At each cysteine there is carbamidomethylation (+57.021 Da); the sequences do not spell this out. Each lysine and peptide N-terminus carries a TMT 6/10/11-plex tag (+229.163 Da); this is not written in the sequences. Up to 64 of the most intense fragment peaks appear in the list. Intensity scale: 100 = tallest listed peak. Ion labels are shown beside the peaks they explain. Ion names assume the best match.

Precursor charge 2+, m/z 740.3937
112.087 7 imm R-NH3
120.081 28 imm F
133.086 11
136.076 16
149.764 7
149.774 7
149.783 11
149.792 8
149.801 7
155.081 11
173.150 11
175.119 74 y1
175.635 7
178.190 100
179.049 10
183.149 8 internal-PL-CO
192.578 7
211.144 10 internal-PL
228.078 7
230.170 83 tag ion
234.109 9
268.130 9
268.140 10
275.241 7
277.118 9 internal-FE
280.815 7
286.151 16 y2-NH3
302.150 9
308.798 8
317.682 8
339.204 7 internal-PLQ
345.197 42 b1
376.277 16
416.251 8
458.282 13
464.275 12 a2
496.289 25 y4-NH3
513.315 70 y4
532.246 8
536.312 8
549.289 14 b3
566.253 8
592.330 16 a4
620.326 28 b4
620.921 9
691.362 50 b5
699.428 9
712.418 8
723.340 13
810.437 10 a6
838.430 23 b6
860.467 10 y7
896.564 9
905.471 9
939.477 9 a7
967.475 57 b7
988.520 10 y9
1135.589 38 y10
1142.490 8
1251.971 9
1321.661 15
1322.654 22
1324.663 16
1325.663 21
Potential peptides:
* DFGAAFEPLQR (very strong, 99%)
Modified residues: only the fixed ones
Monoisotopic mass: 1478.7721 Da
Backbone bonds with an ion: 8 of 10
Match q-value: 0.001
Protein's organism: Homo sapiens
Residues whose order the peaks leave open: P8-Q10

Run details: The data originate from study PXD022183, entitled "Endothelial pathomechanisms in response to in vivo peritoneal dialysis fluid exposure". The sample was prepared from Homo sapiens. The peptides result from digestion with trypsin. MS/MS on Q Exactive, fragmentation by HCD.